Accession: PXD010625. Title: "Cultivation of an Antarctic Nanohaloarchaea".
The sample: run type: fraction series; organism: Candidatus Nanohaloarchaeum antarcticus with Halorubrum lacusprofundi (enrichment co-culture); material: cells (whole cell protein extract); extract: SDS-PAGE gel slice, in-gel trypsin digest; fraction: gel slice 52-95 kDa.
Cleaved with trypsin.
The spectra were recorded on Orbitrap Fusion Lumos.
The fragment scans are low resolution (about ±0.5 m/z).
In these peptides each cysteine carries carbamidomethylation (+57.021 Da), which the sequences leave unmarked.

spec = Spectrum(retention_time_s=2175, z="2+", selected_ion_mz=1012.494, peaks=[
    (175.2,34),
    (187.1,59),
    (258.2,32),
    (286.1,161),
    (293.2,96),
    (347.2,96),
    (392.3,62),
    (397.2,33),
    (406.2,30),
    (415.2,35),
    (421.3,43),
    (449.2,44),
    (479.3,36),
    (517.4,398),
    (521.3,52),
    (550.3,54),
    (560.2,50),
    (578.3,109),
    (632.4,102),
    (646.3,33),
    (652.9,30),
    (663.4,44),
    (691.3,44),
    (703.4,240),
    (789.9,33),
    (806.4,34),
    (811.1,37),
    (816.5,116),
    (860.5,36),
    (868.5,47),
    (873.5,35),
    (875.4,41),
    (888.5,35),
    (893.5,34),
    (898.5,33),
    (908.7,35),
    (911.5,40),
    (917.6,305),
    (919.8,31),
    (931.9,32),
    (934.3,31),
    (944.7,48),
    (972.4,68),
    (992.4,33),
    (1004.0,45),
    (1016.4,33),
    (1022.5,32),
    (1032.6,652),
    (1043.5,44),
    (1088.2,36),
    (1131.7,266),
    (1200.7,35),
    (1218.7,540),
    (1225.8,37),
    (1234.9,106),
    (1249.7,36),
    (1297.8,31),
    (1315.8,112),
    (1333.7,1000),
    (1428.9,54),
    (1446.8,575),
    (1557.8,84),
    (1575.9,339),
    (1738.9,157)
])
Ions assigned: y1 = 175.2; y3 = 347.2; y5 = 517.4; y6 = 632.4; y7 = 703.4; y8 = 816.5; y9 = 917.6; y10 = 1032.6; y11 = 1131.7; y12 = 1218.7; y13 = 1333.7; y14 = 1446.8; y15 = 1575.9; y16 = 1738.9; b2 = 187.1; b3 = 286.1; b4 = 449.2; b5 = 578.3; b6 = 691.3; b7 = 806.4; b8 = 893.5; b9 = 992.4; y12-H2O = 1200.7; y13-H2O = 1315.8; y14-H2O = 1428.9; y15-H2O = 1557.8; b5-H2O = 560.2; b8-H2O = 875.4; a4 = 421.3; a5 = 550.3; a6 = 663.4
Leading candidate: GEVYEIDSVDTIADGIATR
Conf.: 0.99
Explained intensity: 81%
Bonds covered: 15 of 18
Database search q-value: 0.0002
Order not shown by the fragments: G1-E2, G15-I16, A17-T18